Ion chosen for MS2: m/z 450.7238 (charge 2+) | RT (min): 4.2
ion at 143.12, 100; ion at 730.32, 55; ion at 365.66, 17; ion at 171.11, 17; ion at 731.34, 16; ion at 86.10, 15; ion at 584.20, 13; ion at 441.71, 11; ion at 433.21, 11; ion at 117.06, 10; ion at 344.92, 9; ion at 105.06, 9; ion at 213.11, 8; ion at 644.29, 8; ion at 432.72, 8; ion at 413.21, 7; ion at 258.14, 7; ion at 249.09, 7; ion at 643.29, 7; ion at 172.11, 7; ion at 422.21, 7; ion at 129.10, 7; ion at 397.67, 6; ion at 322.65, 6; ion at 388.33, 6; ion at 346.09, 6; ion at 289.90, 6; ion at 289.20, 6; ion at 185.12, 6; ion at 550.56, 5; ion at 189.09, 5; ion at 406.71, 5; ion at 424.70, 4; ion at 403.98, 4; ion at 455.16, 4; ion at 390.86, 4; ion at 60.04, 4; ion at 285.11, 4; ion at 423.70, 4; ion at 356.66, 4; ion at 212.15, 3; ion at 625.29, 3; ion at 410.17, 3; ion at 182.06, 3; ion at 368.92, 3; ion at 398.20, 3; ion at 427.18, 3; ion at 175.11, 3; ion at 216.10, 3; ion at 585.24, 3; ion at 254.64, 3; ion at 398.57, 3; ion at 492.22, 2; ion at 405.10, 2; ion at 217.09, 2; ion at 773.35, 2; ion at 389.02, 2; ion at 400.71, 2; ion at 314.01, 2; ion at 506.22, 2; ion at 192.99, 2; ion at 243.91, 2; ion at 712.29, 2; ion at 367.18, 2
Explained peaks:
413.21	y(3) +HEK
643.29	y(5) +TE
730.32	y(6) +S
365.66	y(6) 2+
422.21	y(7) 2+ +L
258.14	b(3) +GLS
625.29	b(6) +TEH
356.66	y(6)-H2O 2+
143.12	a(2)
441.71	prec-H2O 2+
189.09	int(ST)
86.10	imm L/I
Proposed peptides:
* GLSTEHEK | 0.90
Modifications: none
Elemental formula: C37H61N11O15
Theoretical neutral mass: 899.4349 Da
Error: -2.0 ppm
Backbone bonds with an ion: 5 of 7
Taxon: Haloferax mediterranei
Neutral mass: 899.433 Da
Stretches of unproven order: T4-E5, E7-K8

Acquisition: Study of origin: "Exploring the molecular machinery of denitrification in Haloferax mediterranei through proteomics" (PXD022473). The sample comes from Haloferax mediterranei ATCC 33500. Experimental condition: strain: R-4 (ATCC 33500); material: membrane fraction (detergent micelles); genotype: wild type; treatment: anaerobic with 50 mM nitrate (denitrifying); time: 6 days anaerobic incubation; medium: 20% salt water with 0.5% yeast extract; extract: Triton X-100 solubilised membrane proteins; method: reversed-phase peptide LC, positive ESI QTOF, Auto MS/MS. Proteins were digested with trypsin. The spectra were recorded with CID fragmentation.